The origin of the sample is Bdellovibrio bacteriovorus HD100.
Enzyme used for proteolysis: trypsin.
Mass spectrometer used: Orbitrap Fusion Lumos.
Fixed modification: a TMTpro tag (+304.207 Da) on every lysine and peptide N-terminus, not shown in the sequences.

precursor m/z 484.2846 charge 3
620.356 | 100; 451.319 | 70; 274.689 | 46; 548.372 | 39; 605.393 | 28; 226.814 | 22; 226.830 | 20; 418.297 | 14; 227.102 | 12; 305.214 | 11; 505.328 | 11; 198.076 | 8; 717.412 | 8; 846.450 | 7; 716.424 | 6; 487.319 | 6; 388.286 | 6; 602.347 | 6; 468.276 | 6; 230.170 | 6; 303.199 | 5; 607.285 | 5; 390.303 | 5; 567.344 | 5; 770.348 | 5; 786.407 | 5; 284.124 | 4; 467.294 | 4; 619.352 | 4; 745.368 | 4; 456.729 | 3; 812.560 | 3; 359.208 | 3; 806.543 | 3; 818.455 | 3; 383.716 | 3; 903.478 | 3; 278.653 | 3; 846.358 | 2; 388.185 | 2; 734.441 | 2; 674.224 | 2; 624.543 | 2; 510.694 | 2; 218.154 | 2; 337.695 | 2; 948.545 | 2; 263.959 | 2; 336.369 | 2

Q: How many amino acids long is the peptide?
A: Number of residues: 8.

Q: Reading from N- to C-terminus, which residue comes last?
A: Lysine (K).

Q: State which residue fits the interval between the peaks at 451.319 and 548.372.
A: gap=97.053; residue=proline (P); residue mass=97.053

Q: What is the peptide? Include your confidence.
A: {"LSDPEGPK": 0.99}

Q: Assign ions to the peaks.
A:
mz,ion
227.102,int PE
274.689,y2++
284.124,int PEG
303.199,y3++
305.214,cleaved tag
359.208,y4-NH3++
390.303,a1
418.297,b1
451.319,y1
487.319,b2-H2O
505.328,b2
548.372,y2
602.347,b3-H2O
605.393,y3
620.356,b3
716.424,y4-H2O
717.412,b4
734.441,y4
818.455,a5
846.450,b5
903.478,b6

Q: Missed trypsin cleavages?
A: Zero missed sites.

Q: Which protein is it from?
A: Membrane-bound lytic murein transglycosylase D (mltD, Q6MNV5), residues 45 to 52.

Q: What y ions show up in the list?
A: y1, y2, y3 and y4.

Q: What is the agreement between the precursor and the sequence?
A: Taking 484.2848 as the calculated m/z, the error equals -0.3 ppm.